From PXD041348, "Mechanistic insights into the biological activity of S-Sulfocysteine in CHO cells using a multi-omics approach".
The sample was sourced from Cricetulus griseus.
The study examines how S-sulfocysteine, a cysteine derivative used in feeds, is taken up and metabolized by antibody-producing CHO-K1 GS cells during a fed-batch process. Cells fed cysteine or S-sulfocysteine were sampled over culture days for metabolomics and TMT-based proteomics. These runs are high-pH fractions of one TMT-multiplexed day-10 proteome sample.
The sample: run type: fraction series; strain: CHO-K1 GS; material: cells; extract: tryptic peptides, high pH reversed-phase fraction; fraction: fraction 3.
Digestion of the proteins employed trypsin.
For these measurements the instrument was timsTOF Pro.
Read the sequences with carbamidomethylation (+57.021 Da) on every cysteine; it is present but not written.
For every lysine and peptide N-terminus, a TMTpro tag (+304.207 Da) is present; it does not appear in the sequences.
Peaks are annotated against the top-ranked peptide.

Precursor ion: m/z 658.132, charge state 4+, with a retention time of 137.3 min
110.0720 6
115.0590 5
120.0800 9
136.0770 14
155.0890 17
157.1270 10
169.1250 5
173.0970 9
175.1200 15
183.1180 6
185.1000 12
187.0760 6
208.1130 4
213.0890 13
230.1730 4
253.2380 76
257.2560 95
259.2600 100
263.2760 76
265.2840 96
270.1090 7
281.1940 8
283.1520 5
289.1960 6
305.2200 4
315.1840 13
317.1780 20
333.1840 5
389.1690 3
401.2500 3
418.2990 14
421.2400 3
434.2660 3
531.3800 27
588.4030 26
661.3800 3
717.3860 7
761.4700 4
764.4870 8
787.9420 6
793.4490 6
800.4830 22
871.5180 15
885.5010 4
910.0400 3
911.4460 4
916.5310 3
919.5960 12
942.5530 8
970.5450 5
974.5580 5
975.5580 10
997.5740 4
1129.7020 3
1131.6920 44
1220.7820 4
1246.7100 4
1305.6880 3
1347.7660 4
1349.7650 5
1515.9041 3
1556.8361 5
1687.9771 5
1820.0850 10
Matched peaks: 175.1200 = y1 +R, 919.5960 = y6, 1131.6920 = y8 +PD, 1246.7100 = y9 +D, 1347.7660 = y10 +T, 787.9420 = y12^2 +NL, 1687.9771 = y13 +I, 418.2990 = b1 +L, 531.3800 = b2 +L, 588.4030 = b3 +G, 800.4830 = b5 +PD, 871.5180 = b6 +A, 942.5530 = b7 +A, 270.1090 = GPD internal
Sequence: LLGPDAAINLTDPDGALAKR
ID confidence: confident
Formula: C104[13C]14H199N27[15N]4O35
Explained intensity: 22%
Neutral mass: 2628.499 Da